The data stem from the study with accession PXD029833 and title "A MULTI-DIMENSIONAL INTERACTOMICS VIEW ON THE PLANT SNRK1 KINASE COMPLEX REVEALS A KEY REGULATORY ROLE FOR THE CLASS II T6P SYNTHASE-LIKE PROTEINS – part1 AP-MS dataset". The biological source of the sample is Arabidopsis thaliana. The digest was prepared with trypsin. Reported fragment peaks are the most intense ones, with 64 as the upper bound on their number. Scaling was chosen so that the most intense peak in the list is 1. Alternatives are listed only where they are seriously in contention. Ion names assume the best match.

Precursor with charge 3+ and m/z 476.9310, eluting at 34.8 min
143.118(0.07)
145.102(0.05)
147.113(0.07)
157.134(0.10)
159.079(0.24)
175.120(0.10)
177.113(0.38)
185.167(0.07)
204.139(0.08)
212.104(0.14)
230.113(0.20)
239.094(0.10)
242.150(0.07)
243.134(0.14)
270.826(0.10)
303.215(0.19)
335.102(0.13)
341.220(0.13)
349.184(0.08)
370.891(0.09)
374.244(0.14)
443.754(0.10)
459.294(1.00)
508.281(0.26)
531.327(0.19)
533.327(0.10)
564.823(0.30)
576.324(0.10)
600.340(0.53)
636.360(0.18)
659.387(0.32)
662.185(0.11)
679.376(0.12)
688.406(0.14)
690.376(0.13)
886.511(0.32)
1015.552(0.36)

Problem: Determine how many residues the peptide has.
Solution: Peptide length = 13 residues.

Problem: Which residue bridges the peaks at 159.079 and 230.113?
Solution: The separation is 71.034, consistent with alanine (A) at residue mass 71.037.

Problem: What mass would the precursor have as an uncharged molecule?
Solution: It comes to 1427.771 Da, via (m/z − 1.00728) × 3.

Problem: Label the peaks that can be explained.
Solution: y_1 +K at 147.113; y_2 +R at 303.215; y_4 +LD at 531.327; y_5 +Q at 659.387; y_7 +NL at 886.511; y_7 2+ at 443.754; y_8 +E at 1015.552; y_8 2+ at 508.281; y_9 2+ +L at 564.823; y_10 2+ +A at 600.340; y_12 2+ +SA at 679.376; b_2 +AS at 159.079; b_3 +A at 230.113; b_3-H2O at 212.104; LQ internal at 242.150; LE internal at 243.134

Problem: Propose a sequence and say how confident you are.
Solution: ASAALENLQLDRK - confident